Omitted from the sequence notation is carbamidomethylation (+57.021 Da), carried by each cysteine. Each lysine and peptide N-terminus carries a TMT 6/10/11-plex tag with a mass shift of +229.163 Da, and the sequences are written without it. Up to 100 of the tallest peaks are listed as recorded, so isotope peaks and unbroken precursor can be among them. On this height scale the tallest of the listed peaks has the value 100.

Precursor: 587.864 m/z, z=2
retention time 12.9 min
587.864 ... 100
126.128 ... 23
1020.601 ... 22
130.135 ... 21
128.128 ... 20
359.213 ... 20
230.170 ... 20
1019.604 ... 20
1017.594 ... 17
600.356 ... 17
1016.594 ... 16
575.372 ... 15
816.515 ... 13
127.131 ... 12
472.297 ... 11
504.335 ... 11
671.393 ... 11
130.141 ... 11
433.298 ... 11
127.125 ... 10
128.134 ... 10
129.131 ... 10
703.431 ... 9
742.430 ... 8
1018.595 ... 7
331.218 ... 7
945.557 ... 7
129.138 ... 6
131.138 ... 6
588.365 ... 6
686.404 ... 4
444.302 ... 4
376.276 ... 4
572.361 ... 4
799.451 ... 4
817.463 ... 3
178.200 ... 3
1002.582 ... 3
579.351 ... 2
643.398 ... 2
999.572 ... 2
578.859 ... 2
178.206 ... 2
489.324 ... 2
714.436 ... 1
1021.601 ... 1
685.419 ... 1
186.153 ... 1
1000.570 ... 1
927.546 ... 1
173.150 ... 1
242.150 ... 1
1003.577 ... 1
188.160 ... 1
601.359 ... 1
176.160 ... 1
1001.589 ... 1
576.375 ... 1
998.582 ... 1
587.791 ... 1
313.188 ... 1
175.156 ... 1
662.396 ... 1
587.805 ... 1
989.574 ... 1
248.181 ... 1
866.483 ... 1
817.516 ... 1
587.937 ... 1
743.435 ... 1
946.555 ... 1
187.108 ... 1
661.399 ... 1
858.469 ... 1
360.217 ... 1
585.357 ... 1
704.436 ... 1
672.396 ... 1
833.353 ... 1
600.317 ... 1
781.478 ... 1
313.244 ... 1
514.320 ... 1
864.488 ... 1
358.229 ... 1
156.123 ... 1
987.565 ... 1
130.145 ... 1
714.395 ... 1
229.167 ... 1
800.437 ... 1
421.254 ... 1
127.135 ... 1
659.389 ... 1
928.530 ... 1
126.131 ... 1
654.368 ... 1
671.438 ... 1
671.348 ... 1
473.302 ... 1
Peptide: ELQAAGK (99%)
Modified residues: only the fixed ones
Elemental formula: C46[13C]8H93N11[15N]2O15
Bond coverage: 6 of 6
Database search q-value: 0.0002
Neutral mass: 1173.713 Da
Residues the ladder does not order: none
Fragment annotation:
376.276,y1
433.298,y2
504.335,y3
575.372,y4
703.431,y5
816.515,y6
359.213,b1
472.297,b2
600.356,b3
671.393,b4
742.430,b5
799.451,b6
686.404,y5-NH3
654.368,b4-NH3
331.218,a1
444.302,a2
572.361,a3
643.398,a4
714.436,a5
578.859,prec-H2O²⁺
579.351,prec-NH3²⁺
587.864,prec²⁺
242.150,internal LQ
313.188,internal LQA
230.170,whole tag
126.128,reporter ion
126.131,reporter ion
127.125,reporter ion
127.131,reporter ion
127.135,reporter ion
128.128,reporter ion
128.134,reporter ion
129.131,reporter ion
129.138,reporter ion
130.135,reporter ion
130.141,reporter ion
130.145,reporter ion
131.138,reporter ion
360.217,b1 M+1
473.302,b2 M+1
576.375,y4 M+1
588.365,prec²⁺ M+1
601.359,b3 M+1
672.396,b4 M+1
704.436,y5 M+1
743.435,b5 M+1
817.516,y6 M+1

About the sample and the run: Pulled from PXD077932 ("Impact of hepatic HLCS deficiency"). Sample source (organism): Mus musculus. The sample: run type: fraction series; material: liver; genotype: Hlcs floxed; time: 24 h fasted; tmt mix: eGFP-injected control and iCre-injected Hlcs liver knockout; fraction: 1. For digestion, trypsin was used. Which instrument and fragmentation? Orbitrap Fusion Lumos and HCD.